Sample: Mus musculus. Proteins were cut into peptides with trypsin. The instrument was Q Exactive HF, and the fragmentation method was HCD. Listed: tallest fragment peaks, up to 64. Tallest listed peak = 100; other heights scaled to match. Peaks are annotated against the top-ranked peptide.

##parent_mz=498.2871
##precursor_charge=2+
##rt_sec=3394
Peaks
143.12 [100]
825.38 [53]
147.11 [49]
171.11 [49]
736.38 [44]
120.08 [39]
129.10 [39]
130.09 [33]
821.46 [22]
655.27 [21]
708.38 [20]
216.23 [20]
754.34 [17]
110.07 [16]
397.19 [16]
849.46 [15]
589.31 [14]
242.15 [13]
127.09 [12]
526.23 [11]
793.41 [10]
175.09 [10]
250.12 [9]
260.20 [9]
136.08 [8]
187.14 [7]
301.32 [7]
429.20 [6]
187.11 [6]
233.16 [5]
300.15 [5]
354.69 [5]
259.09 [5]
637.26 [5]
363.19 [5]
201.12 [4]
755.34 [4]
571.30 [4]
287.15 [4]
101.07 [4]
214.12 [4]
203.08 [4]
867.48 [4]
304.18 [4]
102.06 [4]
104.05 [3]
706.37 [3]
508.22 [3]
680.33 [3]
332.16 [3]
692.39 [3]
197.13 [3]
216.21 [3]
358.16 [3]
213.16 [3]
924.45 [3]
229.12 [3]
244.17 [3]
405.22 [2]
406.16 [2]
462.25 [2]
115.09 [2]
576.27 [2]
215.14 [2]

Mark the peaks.
120.08 F immonium, 129.10 y1-H2O, 130.09 y1-NH3, 147.11 y1, 260.20 y2, 287.15 b2-NH3, 304.18 b2, 332.16 internal-PSF, 405.22 b3, 571.30 b5-H2O, 589.31 b5, 708.38 a6, 736.38 b6, 821.46 a7, 849.46 b7

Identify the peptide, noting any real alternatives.
FRTPSFLK
How sure: 0.98
Other possibilities: none close
Probably co-isolated: AVAVEEFCK (2+), giving 171.11 b2, 242.15 b3, 250.12 y2, 397.19 y3, 526.23 y4, 655.27 y5, 754.34 y6, 825.38 y7, 924.45 y8